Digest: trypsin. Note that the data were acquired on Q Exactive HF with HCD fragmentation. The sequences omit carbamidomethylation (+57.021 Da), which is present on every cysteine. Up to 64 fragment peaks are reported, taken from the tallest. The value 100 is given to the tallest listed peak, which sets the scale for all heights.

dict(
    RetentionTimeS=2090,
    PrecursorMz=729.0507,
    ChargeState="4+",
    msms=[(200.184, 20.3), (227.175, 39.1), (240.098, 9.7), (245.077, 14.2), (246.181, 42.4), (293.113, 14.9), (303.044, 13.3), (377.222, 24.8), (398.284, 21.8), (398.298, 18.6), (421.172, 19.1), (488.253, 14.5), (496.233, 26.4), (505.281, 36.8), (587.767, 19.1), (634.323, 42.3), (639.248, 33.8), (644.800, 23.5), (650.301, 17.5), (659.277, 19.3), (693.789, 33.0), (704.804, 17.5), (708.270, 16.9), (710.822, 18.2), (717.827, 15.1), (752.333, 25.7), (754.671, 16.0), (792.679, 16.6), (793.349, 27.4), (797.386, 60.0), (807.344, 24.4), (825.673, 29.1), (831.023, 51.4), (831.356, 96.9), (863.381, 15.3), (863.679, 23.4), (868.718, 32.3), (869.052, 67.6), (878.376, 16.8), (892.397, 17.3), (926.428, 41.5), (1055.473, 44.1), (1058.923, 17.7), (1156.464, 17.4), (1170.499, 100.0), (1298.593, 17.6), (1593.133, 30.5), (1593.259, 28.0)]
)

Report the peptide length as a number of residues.
Number of residues: 23.

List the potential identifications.
LLDDRHDS[+79.9663]GLDS[+79.9663]MKDEEYEQMVK [99%]

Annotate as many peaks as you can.
1170.499 -> y9; 797.386 -> y6; 1055.473 -> y8; 246.181 -> y2; 634.323 -> y5; 926.428 -> y7; 227.175 -> b2; 505.281 -> y4; 693.789 -> b12-H3PO4++; 496.233 -> b9-H3PO4++; 377.222 -> y3; 807.344 -> y13-H3PO4++; 659.277 -> b11++; 421.172 -> internal YEQ; 1298.593 -> y10; 892.397 -> y15-H3PO4++; 293.113 -> internal EY; 488.253 -> y4-NH3; 245.077 -> internal DE

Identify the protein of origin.
NF-kappa-B inhibitor alpha (NFKBIA, P25963), residues 25 to 47.

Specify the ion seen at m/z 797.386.
The peak at m/z 797.386 comes from y6, that is, the last 6 residues (YEQMVK), charge 1+.